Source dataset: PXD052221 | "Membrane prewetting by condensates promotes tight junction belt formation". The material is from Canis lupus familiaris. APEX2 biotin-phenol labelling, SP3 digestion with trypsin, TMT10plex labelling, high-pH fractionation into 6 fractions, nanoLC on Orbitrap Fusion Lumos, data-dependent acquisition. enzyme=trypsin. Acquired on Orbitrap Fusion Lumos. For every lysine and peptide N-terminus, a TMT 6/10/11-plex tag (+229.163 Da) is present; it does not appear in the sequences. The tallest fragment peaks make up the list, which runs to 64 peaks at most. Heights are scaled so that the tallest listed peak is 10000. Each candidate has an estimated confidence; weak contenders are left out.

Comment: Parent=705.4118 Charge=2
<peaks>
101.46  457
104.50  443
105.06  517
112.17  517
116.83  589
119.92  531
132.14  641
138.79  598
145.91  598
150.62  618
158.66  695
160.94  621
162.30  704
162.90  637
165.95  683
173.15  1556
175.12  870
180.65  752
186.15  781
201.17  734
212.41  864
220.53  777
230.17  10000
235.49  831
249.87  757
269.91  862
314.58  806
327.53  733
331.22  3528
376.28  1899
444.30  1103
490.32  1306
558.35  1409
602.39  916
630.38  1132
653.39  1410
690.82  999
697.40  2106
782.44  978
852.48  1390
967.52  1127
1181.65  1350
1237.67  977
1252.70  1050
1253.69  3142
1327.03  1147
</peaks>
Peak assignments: 230.17 (tag ion), 331.22 (b1), 376.28 (y1), 444.30 (b2), 490.32 (y2), 558.35 (b3), 653.39 (y3), 852.48 (y6)
Assignment: TLNAGAYNK (confidence 98%)
Mass error: +0.7 ppm | Backbone bonds with an ion: 6 of 8 | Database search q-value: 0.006 | Source protein: Palmitoyl-protein thioesterase 1 (PPT1, A0A8C0SJ91) | Location: 166-174 | Species: Canis lupus | Observed mass: 1408.809 Da